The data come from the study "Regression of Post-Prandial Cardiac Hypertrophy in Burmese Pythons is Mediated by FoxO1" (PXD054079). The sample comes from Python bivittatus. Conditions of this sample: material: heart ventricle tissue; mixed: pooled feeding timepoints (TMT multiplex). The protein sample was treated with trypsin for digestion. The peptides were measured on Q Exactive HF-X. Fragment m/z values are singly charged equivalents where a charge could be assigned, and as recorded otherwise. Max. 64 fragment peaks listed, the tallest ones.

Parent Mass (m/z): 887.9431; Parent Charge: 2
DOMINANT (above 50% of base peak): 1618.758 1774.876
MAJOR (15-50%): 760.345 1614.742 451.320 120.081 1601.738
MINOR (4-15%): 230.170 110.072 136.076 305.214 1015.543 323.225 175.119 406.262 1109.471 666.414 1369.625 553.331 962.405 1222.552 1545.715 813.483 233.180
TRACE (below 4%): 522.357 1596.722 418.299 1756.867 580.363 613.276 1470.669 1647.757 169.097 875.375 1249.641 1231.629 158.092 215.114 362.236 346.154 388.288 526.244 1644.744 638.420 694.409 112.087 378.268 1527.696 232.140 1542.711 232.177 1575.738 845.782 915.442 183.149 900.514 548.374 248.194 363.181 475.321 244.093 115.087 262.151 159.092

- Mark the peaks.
  112.087: immonium R-17, 120.081: immonium F, 136.076: immonium Y, 158.092: y1-17, 175.119: y1, 215.114: y2-17, 232.140: y2, 305.214: cleaved tag, 346.154: y3-17, 363.181: y3, 378.268: a1, 406.262: b1, 526.244: y4, 553.331: b2, 613.276: y5, 638.420: a3, 666.414: b3, 760.345: y6, 813.483: b4, 875.375: y7, 900.514: b5, 962.405: y8, 1015.543: b6, 1109.471: y9, 1222.552: y10, 1231.629: b8-18, 1249.641: b8, 1369.625: y11, 1774.876: precursor

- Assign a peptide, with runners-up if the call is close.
  [+304.2071]-TFIFSDFSYMGR (confidence 99%)

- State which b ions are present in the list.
  b1, b2, b3, b4, b5, b6 and b8.

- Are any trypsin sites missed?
  None were missed.